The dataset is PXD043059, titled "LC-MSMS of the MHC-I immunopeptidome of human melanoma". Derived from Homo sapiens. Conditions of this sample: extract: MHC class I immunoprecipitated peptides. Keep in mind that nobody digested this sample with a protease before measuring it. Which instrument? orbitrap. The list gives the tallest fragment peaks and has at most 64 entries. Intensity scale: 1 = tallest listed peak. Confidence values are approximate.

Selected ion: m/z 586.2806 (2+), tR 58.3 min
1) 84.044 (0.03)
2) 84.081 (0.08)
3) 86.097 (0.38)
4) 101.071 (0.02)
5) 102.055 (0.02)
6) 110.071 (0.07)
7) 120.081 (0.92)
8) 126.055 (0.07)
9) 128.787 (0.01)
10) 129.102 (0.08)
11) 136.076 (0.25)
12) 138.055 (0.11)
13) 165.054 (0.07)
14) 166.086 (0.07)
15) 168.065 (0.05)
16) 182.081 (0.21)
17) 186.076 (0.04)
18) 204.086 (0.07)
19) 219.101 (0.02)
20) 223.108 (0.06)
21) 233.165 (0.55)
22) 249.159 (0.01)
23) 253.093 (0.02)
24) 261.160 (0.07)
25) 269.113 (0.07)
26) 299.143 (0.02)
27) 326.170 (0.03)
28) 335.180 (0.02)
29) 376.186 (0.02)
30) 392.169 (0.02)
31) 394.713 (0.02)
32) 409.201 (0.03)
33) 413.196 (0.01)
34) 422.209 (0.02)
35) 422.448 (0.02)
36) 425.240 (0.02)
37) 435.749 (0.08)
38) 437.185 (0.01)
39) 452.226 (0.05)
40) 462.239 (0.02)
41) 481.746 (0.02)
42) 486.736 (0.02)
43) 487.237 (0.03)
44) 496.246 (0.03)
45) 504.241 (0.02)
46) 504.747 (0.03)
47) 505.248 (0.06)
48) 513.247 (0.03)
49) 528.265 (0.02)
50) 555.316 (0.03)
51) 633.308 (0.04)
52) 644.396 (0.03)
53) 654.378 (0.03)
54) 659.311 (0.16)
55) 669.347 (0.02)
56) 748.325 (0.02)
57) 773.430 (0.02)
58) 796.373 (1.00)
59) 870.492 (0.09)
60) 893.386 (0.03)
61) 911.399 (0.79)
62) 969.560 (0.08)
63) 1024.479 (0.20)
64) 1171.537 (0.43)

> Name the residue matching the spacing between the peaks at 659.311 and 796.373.
Spacing 137.062 -> histidine (H), residue mass 137.059.

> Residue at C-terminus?
Y, tyrosine.

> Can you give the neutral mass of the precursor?
Subtract 1.00728 from the m/z and multiply the result by 2: 1170.547 Da.

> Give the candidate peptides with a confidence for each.
FLDHRFSSY
Assignment confidence: 0.99
Not ruled out: n/a

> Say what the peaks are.
86.097: imm(L/I), 110.071: imm(H), 120.081: imm(F), 136.076: imm(Y), 182.081: y1, 233.165: a2, 253.093: int(DH), 261.160: b2, 269.113: y2, 326.170: b5-H2O++, 335.180: b5++, 376.186: b3, 452.226: b7++, 486.736: b8-H2O++, 513.247: b4, 528.265: int(HRFS), 659.311: y5, 669.347: b5, 796.373: y6, 893.386: y7-H2O, 911.399: y7, 1024.479: y8